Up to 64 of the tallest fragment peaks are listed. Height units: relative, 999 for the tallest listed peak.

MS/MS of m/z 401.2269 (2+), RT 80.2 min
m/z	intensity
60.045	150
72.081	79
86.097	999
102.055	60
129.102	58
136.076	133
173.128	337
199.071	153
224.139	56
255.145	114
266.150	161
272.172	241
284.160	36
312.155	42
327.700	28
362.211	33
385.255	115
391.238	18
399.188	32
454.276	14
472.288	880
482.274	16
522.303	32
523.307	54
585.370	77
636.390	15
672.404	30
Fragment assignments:
60.045  Imm-S
86.097  Imm-L/I
102.055  a1
199.071  b2-H2O
255.145  y2-NH3
272.172  y2
312.155  b3-H2O
327.700  y6-H2O 2+
385.255  y3
399.188  b4-H2O
454.276  y4-H2O
472.288  y4
585.370  y5
672.404  y6
What it could be:
1) [+42.0106]-SSLSIPR	secure
Modifications: acetylation on the N-terminus | Theoretical neutral mass: 800.4392 Da | From protein: Phosphoethanolamine N-methyltransferase 2 (pmt-2, Q22993) | Species: Caenorhabditis elegans | Observed mass: 800.439 Da | Order not fixed by the main ion series: P6-R7

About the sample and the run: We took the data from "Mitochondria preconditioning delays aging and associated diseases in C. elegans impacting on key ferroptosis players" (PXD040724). The sample originates from Caenorhabditis elegans. The study asks whether mild iron depletion, through frataxin silencing or the iron chelator bipyridine, protects C. elegans against hypoxia-, age- and proteotoxicity-induced neuromuscular decline, possibly by counteracting ferroptosis. Proteomics of worm lysates was used to examine the mechanism. Recorded for this sample: material: whole worms; extract: tryptic digest of worm lysate. The proteins were cleaved with trypsin. Instrument used: Q Exactive.